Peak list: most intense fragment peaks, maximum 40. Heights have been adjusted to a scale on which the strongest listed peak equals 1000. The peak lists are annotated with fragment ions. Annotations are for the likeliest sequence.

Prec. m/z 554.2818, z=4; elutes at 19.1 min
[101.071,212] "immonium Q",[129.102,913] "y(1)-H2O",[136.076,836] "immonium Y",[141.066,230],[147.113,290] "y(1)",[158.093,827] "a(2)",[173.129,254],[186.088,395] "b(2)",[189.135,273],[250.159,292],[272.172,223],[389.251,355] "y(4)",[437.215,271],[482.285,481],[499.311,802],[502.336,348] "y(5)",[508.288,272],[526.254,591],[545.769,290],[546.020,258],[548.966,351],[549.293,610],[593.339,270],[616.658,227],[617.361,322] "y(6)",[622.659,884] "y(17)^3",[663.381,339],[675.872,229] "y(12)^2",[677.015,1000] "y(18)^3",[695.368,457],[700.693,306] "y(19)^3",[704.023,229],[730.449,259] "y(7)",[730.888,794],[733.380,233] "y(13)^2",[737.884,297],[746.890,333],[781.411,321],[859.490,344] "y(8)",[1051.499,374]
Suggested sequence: NAYGSQKDSFEKEIDLGGKK
How sure: 0.99
Error: +0.8 ppm | Cleavages seen: 11 of 19 | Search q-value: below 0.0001 | From protein: Pyridoxal 5'-phosphate synthase subunit PdxT (pdxT, P0C036) | Protein's organism: Methanococcus maripaludis | Observed mass: 2213.098 Da

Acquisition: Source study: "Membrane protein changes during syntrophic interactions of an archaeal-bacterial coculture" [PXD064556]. The study's record names Nitratidesulfovibrio vulgaris str. Hildenborough and Methanococcus maripaludis S2. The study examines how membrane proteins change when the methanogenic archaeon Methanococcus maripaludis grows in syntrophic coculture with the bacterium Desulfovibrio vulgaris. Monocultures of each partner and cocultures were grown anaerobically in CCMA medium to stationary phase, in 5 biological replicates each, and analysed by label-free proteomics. Sample details: treatment: monoculture; material: whole cells; medium: CCMA medium, anaerobic, 37 °C; time: stationary phase. Protease used: trypsin. Fragmentation: HCD; instrument: Orbitrap Exploris 480.